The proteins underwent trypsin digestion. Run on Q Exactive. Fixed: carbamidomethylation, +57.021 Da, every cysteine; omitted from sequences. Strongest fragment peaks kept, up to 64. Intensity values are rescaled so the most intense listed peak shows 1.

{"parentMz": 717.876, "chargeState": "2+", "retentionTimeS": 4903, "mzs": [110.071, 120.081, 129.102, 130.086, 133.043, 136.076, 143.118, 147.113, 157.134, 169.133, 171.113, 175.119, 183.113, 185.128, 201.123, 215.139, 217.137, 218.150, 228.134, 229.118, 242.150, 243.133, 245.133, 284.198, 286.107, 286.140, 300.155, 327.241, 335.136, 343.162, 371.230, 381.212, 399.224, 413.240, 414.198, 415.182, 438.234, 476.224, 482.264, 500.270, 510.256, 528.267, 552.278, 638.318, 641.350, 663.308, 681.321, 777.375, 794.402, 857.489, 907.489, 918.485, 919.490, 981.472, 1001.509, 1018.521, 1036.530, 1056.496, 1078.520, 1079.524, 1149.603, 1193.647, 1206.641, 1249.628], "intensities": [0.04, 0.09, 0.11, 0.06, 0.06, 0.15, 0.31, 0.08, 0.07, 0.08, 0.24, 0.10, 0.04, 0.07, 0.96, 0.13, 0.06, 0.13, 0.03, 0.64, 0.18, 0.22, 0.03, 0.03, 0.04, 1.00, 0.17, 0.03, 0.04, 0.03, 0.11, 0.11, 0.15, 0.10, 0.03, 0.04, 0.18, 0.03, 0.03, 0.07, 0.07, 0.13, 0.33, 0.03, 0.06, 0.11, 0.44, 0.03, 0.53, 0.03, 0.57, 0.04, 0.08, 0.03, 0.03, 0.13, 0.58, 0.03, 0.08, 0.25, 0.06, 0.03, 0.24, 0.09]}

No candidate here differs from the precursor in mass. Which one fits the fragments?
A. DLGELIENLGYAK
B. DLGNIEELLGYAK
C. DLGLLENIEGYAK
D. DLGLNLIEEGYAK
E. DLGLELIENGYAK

Answer: E

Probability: 99%
Labelled peaks: 286.14 = b3; 201.12 = a2; 229.12 = b2; 1036.53 = y9; 907.49 = y8; 794.40 = y7; 681.32 = y6; 552.28 = y5; 143.12 = int. LG-CO; 1206.64 = y11; 171.11 = int. LG; 243.13 = int. LE; 438.23 = y4; 300.16 = int. GLE; 136.08 = Imm-Y; 399.22 = b4; 218.15 = y2; 528.27 = b5; 1018.52 = y9-H2O; 215.14 = int. LE-CO; 129.10 = y1-H2O; 381.21 = y3; 371.23 = a4; 663.31 = y6-H2O; 413.24 = int. LGLE; 147.11 = y1; 500.27 = a5; 510.26 = b5-H2O; 130.09 = y1-NH3; 641.35 = b6; 335.14 = int. NGY; 414.20 = int. IENG; 284.20 = int. LGL; 777.38 = y7-NH3